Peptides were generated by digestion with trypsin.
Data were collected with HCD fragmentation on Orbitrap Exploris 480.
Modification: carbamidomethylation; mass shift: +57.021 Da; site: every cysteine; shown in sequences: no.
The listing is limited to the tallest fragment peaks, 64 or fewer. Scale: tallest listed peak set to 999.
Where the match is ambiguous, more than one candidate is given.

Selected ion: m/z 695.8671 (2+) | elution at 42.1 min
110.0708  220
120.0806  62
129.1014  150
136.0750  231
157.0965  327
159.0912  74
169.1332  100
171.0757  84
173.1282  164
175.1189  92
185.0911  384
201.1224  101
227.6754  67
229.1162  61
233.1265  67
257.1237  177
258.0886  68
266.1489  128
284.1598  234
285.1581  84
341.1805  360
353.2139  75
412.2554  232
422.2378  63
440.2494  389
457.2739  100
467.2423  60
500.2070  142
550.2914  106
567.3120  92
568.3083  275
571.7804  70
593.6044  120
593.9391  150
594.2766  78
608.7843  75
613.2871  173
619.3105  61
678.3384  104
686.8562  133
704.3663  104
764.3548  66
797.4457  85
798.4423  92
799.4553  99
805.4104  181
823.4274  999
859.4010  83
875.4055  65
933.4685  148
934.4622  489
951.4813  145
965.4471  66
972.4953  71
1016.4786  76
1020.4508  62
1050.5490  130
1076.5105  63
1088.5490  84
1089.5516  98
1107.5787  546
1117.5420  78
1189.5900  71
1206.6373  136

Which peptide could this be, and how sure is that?
SPVGVQPILNEHT (prob. 0.99)

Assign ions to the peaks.
110.07 (imm. H); 157.10 (a2); 185.09 (b2); 257.12 (y2); 266.15 (b3-H2O); 284.16 (b3); 341.18 (b4); 353.21 (PVGV internal); 412.26 (a5); 422.24 (b5-H2O); 440.25 (b5); 467.24 (y8-H2O 2+); 500.21 (y4); 550.29 (b6-H2O); 567.31 (PILNE internal); 568.31 (b6); 613.29 (y5); 686.86 (parent-H2O 2+); 704.37 (PILNEH internal); 805.41 (y7-H2O); 823.43 (y7); 933.47 (y8-H2O); 934.46 (y8-NH3); 951.48 (y8); 1050.55 (y9); 1089.55 (y10-H2O); 1107.58 (y10); 1206.64 (y11)